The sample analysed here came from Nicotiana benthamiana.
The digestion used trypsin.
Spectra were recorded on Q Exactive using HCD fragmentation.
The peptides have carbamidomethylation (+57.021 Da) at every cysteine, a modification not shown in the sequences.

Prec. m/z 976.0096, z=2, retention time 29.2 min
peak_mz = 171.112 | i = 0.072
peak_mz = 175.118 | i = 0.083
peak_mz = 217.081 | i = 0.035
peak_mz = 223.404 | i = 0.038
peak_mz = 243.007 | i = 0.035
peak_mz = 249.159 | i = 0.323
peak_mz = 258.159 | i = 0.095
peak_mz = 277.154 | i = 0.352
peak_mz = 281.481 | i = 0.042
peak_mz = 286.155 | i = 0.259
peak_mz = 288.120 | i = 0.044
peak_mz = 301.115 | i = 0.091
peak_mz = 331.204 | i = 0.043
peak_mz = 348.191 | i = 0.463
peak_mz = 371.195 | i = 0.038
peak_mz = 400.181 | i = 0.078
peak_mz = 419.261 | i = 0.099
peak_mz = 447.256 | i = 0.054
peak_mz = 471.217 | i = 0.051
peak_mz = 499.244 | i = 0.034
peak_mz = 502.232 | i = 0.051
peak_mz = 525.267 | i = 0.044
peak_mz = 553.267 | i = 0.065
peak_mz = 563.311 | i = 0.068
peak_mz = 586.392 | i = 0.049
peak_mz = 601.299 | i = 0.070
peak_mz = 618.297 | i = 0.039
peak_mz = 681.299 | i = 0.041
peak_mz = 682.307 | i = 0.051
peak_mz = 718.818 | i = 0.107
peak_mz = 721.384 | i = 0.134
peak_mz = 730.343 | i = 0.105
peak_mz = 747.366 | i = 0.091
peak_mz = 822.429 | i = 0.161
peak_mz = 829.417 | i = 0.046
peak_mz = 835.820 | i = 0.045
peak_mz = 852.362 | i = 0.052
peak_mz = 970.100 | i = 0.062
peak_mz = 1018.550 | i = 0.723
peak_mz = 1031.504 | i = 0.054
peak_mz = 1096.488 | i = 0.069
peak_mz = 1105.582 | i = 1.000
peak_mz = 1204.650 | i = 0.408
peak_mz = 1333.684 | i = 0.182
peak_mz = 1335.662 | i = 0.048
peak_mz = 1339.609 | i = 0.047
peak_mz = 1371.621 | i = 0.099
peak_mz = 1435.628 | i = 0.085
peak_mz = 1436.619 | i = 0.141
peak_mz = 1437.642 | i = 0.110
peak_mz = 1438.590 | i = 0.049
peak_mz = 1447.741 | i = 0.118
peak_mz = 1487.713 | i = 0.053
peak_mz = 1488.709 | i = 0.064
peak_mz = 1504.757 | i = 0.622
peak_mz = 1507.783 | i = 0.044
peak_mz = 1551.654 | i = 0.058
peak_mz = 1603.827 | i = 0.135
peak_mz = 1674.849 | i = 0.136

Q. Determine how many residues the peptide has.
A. It contains 19 residues.

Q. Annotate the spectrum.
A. y1 +R at 175.118, y5 at 563.311, y7 +GT at 721.384, y8 +T at 822.429, y10 +PV at 1018.550, y11 +S at 1105.582, y12 +V at 1204.650, y13 +E at 1333.684, y14 +N at 1447.741, y15 +G at 1504.757, y16 +V at 1603.827, y17 +A at 1674.849, b2 +YI at 277.154, b3 +A at 348.191, b4 +V at 447.256, b7 +GNE at 747.366, b6-NH3 at 601.299, b7-NH3 at 730.343, a2 at 249.159, a4 at 419.261, internal AV at 171.112, internal GNE at 301.115, internal VGNE at 400.181

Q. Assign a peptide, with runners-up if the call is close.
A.
#1 YIAVGNEVSPVTGTSSLTR (very strong)

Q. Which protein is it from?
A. LOW QUALITY PROTEIN: lichenase-like (LOC107809780, A0AC58TQA3, Nicotiana tabacum), residues 82 to 100.

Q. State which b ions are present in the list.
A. b2, b3, b4 and b7.

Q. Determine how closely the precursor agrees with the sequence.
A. The theoretical value, m/z 976.0102, yields a relative error of -0.6 ppm.